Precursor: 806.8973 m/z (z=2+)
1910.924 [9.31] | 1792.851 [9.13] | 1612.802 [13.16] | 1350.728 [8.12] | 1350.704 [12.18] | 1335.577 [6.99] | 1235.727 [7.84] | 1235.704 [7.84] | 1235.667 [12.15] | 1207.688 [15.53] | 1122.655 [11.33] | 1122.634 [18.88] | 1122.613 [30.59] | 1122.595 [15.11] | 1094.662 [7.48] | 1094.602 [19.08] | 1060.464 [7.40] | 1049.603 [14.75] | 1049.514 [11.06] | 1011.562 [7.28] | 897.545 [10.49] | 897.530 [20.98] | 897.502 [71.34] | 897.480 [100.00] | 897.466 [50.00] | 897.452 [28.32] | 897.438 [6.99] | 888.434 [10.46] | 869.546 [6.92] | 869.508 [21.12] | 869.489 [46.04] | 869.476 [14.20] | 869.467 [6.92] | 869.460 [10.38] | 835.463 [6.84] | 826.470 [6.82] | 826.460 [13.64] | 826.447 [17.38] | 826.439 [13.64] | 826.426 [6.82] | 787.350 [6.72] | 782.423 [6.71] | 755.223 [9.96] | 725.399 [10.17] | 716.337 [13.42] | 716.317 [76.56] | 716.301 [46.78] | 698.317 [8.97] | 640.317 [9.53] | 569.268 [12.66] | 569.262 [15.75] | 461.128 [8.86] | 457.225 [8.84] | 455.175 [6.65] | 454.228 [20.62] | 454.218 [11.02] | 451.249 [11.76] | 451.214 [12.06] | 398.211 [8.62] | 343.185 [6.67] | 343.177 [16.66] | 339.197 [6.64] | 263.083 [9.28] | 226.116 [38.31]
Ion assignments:
263.083: y2 +DE
716.317: y6
787.350: y7 +A
1060.464: y10 +TAT
343.177: b3 +DRA
725.399: b7
826.439: b8 +T
897.480: b9 +A
1122.595: b11 +PQ
1235.667: b12 +L
1350.704: b13 +D
698.317: y6-H2O
869.489: a9
1094.602: a11
1207.688: a12
1612.802: prec
398.211: int. TAPQ
454.228: int. PQLD
569.262: int. PQLDD
Best hit: DRAPLTATAPQLDDE
Match probability: 99%
Other candidates: none
Chemical formula: C67H109N19O27
Precursor error: +3.7 ppm
Explained intensity: 39%
Backbone bonds with an ion: 8 of 14
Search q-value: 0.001
Protein: Marginal zone B- and B1-cell-specific protein (MZB1, Q8WU39)
Neutral mass: 1611.780 Da
Order not fixed by the main ion series: D1-A3, P4-L5, T6-A7, P10-Q11, D14-E15

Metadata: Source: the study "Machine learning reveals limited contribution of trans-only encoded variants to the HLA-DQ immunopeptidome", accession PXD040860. In terms of species, the sample is from Homo sapiens. Sample conditions: run type: fraction series; strain: IHW09093; material: HLA-homozygous B lymphoblastoid cells; medium: RPMI with 15% fetal bovine serum and sodium pyruvate; extract: HLA-DQ-bound peptides (SPVL3 antibody affinity eluate); fraction: RP-HPLC fraction 19. Take into account that no protease digestion was applied to these peptides. The mass spectrometer used for acquisition was TripleTOF 5600.